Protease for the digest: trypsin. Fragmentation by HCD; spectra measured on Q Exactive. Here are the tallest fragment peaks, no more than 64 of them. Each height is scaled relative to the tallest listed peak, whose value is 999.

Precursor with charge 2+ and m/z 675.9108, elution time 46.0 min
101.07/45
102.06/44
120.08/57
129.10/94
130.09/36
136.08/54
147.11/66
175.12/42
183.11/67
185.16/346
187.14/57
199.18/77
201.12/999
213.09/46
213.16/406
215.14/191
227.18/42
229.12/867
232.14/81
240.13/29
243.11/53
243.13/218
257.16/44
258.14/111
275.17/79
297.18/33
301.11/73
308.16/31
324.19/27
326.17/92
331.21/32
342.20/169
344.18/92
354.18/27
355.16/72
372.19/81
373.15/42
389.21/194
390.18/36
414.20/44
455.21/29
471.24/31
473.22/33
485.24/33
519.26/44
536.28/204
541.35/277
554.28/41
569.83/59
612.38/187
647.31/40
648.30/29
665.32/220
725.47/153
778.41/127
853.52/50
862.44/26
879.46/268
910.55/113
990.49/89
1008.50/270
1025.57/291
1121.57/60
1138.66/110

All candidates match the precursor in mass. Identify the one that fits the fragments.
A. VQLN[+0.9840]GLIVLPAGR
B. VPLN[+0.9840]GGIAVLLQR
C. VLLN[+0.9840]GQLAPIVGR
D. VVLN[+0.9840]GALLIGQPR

VLLN[+0.9840]GQLAPIVGR, listed as C. Counting the matched b and y ions gives 4 for A, 1 for B, 12 for C and 1 for D.

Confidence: very high, 99%
Peak labels:
| m/z | ion |
|---|---|
| 101.07 | immonium Q |
| 175.12 | y1 |
| 185.16 | a2 |
| 213.16 | b2 |
| 232.14 | y2 |
| 301.11 | int. N[+0.9840]GQ |
| 331.21 | y3 |
| 342.20 | int. LLN[+0.9840] |
| 414.20 | int. LN[+0.9840]GQ |
| 541.35 | y5 |
| 569.83 | y11^2 |
| 612.38 | y6 |
| 725.47 | y7 |
| 853.52 | y8 |
| 910.55 | y9 |
| 1025.57 | y10 |
| 1138.66 | y11 |